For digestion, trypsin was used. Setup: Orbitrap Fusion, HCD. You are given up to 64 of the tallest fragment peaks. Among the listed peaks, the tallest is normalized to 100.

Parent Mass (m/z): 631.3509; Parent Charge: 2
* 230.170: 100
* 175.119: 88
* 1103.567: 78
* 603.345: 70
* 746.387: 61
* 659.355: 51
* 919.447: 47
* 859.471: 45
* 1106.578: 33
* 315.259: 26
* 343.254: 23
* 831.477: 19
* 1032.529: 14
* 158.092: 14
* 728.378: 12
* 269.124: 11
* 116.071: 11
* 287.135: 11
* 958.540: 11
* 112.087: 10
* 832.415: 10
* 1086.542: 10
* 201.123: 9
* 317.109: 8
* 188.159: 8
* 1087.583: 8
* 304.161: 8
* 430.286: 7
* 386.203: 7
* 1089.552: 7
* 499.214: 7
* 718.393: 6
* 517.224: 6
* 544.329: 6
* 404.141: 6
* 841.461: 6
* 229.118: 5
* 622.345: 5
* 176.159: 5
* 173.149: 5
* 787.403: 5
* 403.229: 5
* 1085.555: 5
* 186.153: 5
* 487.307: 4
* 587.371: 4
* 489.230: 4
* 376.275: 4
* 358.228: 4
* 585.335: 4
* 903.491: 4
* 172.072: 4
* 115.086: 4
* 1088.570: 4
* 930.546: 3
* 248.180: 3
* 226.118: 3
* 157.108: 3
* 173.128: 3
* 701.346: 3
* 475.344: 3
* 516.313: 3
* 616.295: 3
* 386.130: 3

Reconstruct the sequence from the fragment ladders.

The neutral mass is 1260.687 Da for the 2+ precursor at m/z 631.3509.

y series, read from the C-terminus, beginning at water plus a proton (19.018):
y1 175.119: +156.101 = R
y2 304.161: +129.042 = E
y3 403.229: +99.068 = V
y4 516.313: +113.084 = L/I
y5 603.345: +87.032 = S
y? 832.415: +229.070 = a gap, perhaps D + N
y? 919.447: +87.032 = S
Gap between the last y ion and the whole peptide (MH+): 342.25 = L/I with the terminal +229.16

Take a proton (1.007) as the start and read the b series from the N-terminus:
b1 343.254: +342.247 = L/I with the terminal +229.16
b2 430.286: +87.032 = S
b3 487.307: +57.021 = G
b4 544.329: +57.022 = G
b5 659.355: +115.026 = D
b6 746.387: +87.032 = S
b7 859.471: +113.084 = L/I
b8 958.540: +99.069 = V
b9 1087.583: +129.043 = E
Mass difference, last b ion to MH+ minus H2O: 156.10 = R

(tmt)-ISGGDSLVER matches; calculated mass 1260.688 Da. Telling L from I takes more than these masses.

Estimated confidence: almost certain, 99%
Peak labels:
112.087 → imm. R-NH3
157.108 → y1-H2O
158.092 → y1-NH3
173.128 → internal-SL-CO
175.119 → y1
201.123 → internal-SL
229.118 → internal-VE
230.170 → tag ion
287.135 → y2-NH3
304.161 → y2
315.259 → a1
317.109 → internal-SGGD
343.254 → b1
386.203 → y3-NH3
403.229 → y3
430.286 → b2
487.307 → b3
516.313 → y4
544.329 → b4
585.335 → y5-H2O
603.345 → y5
622.345 → parent-H2O^2
659.355 → b5
701.346 → y6-NH3
718.393 → a6
728.378 → b6-H2O
746.387 → b6
831.477 → a7
832.415 → y8
841.461 → b7-H2O
859.471 → b7
919.447 → y9
930.546 → a8
958.540 → b8
1087.583 → b9